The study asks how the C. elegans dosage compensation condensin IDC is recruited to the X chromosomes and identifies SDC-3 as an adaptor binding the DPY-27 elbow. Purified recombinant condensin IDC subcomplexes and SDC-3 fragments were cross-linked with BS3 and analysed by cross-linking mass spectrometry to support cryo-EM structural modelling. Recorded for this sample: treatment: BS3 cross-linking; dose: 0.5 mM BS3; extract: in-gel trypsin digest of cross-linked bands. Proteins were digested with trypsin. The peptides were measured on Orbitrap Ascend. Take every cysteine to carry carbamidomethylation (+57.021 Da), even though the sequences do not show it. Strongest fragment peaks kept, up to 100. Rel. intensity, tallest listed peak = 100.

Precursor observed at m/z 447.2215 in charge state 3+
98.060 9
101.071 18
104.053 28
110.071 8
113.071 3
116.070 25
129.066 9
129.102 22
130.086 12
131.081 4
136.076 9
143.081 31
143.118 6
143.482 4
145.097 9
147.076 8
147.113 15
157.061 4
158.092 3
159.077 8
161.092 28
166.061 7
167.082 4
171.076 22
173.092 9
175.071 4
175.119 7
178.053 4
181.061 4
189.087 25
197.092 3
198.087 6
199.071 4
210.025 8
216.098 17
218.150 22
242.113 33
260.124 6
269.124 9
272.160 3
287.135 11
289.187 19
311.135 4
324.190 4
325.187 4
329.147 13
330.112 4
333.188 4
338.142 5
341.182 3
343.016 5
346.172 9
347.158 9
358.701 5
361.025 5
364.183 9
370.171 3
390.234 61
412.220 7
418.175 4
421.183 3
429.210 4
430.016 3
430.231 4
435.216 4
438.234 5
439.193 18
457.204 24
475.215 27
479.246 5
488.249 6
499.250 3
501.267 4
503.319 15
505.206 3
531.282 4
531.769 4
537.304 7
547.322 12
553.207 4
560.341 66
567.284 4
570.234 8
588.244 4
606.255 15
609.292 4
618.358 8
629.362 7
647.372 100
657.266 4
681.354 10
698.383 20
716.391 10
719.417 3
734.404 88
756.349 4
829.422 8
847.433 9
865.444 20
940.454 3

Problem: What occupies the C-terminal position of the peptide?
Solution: Lysine, i.e. K.

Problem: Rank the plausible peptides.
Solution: STASQMSSGITAAK
Confidence: 0.99
Alternative assignments: n/a

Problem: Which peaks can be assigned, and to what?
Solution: imm Q = 101.071; imm M = 104.053; y1-H2O = 129.102; y1-NH3 = 130.086; AS-CO internal = 131.081; AA internal = 143.081; y3^2+ = 145.097; SS-CO internal = 147.076; y1 = 147.113; SS-H2O internal = 157.061; AS internal = 159.077; a2 = 161.092; b2-H2O = 171.076; TA internal = 173.092; SS internal = 175.071; b2 = 189.087; SQ-H2O internal = 198.087; SQ internal = 216.098; y2 = 218.150; b3-H2O = 242.113; b3 = 260.124; ASQ-H2O internal = 269.124; y3-NH3 = 272.160; ASQ internal = 287.135; y3 = 289.187; y7^2+ = 324.190; b4-H2O = 329.147; b4 = 347.158; y8-H2O^2+ = 358.701; y4 = 390.234; ASQM internal = 418.175; b5-H2O = 457.204; b5 = 475.215; y10-H2O^2+ = 488.249; y5 = 503.319; y11-H2O^2+ = 531.769; y6 = 560.341; y12-H2O^2+ = 567.284; b6-H2O = 588.244; b6 = 606.255; y7-H2O = 629.362; y7 = 647.372; y8-H2O = 716.391; y8 = 734.404; y9-H2O = 847.433; y9 = 865.444

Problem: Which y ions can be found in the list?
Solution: y1, y2, y3, y4, y5, y6, y7, y8 and y9.